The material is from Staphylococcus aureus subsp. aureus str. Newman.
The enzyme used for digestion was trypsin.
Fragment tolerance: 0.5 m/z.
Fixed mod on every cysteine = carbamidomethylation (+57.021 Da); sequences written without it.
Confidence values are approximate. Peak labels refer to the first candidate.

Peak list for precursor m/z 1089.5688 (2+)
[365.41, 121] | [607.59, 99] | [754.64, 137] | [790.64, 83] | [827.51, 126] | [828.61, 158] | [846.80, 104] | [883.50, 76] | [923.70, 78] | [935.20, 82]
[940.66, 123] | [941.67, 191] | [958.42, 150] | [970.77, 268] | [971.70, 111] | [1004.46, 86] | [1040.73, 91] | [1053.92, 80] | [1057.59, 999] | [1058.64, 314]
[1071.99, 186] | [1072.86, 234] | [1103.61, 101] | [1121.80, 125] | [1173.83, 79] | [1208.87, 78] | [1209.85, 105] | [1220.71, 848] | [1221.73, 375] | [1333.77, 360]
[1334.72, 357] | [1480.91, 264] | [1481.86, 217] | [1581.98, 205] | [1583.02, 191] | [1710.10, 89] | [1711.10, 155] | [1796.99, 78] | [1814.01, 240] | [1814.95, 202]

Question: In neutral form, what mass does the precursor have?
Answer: The value is 2177.123 Da, the product of (m/z − 1.00728) and 2.

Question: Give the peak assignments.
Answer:
| m/z | ion |
|---|---|
| 365.41 | y3 +PIK(+8) |
| 607.59 | y5 +NQ |
| 754.64 | y6 +F |
| 883.50 | y7 +E |
| 970.77 | y8 +S |
| 1057.59 | y9 +S |
| 1220.71 | y10 +Y |
| 1333.77 | y11 +L |
| 1480.91 | y12 +F |
| 1581.98 | y13 +T |
| 1710.10 | y14 +Q |
| 1121.80 | b10 |
| 1208.87 | b11 +S |
| 1814.01 | b16 |
| 1040.73 | y9-NH3 |
| 846.80 | y14-H2O 2+ |
| 827.51 | b8-H2O |
| 828.61 | b8-NH3 |
| 940.66 | b9-H2O |
| 941.67 | b9-NH3 |
| 1796.99 | b16-NH3 |
| 971.70 | y8 isotope |
| 1058.64 | y9 isotope |
| 1221.73 | y10 isotope |
| 1334.72 | y11 isotope |
| 1481.86 | y12 isotope |
| 1583.02 | y13 isotope |
| 1814.95 | b16 isotope |

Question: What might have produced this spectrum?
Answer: GLNALQTFLYSSEFNQPIK(+8)
Match probability: 0.99
Competing matches: none close

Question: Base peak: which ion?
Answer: m/z: 1057.59 | Ion: y9 | Description: the last 9 residues (SSEFNQPIK), charge 1+

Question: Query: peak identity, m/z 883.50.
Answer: That peak, m/z 883.50, is y7: the last 7 residues (EFNQPIK), charge 1+.

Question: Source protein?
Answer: Aerobactin biosynthesis IucA/IucC family protein (NWMN_2082, A0A0H3K9S8), residues 216 to 234.

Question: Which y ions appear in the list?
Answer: y3, y5, y6, y7, y8, y9, y10, y11, y12, y13 and y14.